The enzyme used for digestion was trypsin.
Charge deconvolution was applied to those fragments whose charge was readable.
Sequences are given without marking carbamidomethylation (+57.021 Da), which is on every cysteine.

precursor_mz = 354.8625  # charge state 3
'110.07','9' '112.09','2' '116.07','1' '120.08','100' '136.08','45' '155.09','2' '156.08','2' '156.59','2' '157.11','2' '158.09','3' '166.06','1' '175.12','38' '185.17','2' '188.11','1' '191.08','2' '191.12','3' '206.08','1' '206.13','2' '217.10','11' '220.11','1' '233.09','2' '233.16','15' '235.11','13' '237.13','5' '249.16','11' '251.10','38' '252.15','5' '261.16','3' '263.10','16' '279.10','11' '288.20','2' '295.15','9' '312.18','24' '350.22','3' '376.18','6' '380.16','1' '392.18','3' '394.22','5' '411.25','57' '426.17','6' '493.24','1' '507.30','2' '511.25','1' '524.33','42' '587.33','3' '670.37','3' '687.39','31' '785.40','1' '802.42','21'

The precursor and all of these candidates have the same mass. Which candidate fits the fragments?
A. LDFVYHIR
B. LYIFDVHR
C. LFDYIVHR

LFDYIVHR, candidate C. Count of matched b and y ions: 4 for A, 5 for B and 10 for C.

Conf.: firm, 99%
Ions assigned: 110.07 = imm(H), 112.09 = imm(R-NH3), 120.08 = imm(F), 136.08 = imm(Y), 156.59 = y2 2+, 157.11 = y1-H2O, 158.09 = y1-NH3, 175.12 = y1, 206.13 = y3 2+, 233.16 = a2, 235.11 = FD-CO internal, 237.13 = VH internal, 251.10 = DY-CO internal, 261.16 = b2, 263.10 = FD internal, 279.10 = DY internal, 295.15 = y2-NH3, 312.18 = y2, 376.18 = b3, 392.18 = DYI internal, 394.22 = y3-NH3, 411.25 = y3, 426.17 = FDY internal, 507.30 = y4-NH3, 524.33 = y4, 670.37 = y5-NH3, 687.39 = y5, 785.40 = y6-NH3, 802.42 = y6